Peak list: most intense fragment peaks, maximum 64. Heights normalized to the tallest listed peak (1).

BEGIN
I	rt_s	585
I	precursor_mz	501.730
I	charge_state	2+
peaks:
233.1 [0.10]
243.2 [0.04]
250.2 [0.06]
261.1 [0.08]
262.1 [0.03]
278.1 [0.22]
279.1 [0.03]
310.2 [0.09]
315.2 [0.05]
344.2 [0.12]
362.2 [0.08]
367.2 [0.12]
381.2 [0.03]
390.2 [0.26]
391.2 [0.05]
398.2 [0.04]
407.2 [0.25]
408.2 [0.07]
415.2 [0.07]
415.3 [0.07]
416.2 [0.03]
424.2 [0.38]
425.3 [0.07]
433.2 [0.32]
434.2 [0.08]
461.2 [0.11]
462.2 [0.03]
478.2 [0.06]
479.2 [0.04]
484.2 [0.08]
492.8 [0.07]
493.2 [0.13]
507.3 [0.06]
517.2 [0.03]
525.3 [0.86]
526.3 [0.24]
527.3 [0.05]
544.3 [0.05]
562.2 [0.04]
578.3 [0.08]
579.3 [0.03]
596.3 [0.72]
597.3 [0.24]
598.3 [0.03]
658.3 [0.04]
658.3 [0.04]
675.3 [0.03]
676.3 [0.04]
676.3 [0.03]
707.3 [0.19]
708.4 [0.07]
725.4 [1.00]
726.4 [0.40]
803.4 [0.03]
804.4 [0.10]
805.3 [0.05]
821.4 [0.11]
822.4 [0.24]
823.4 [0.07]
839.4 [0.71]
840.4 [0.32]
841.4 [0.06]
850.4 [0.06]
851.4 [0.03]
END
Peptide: YNEATGGKY
Confidence: firm
Modifications: none
Formula: C44H63N11O16
Stretches of unproven order: none
Explained peaks: 310.2 [y2+], 367.2 [y3+], 424.2 [y4+], 525.3 [y5+], 596.3 [y6+], 725.4 [y7+], 839.4 [y8+], 278.1 [b2+], 407.2 [b3+], 478.2 [b4+], 821.4 [b8+], 507.3 [y5-H2O+], 578.3 [y6-H2O+], 707.3 [y7-H2O+], 822.4 [y8-NH3+], 261.1 [b2-NH3+], 390.2 [b3-NH3+], 461.2 [b4-NH3+], 562.2 [b5-NH3+], 675.3 [b7-H2O+], 676.3 [b7-NH3+], 803.4 [b8-H2O+], 804.4 [b8-NH3+], 250.2 [a2+], 391.2 [b3-NH3+ isotope], 408.2 [b3+ isotope], 425.3 [y4+ isotope], 462.2 [b4-NH3+ isotope], 526.3 [y5+ isotope], 597.3 [y6+ isotope], 726.4 [y7+ isotope], 805.3 [b8-NH3+ isotope], 823.4 [y8-NH3+ isotope], 840.4 [y8+ isotope]

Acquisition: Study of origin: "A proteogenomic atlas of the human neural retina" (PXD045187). This sample is of Homo sapiens origin. The protease here was chymotrypsin. Recorded on timsTOF Pro 2. MS2 resolution: low (0.5 m/z tolerance).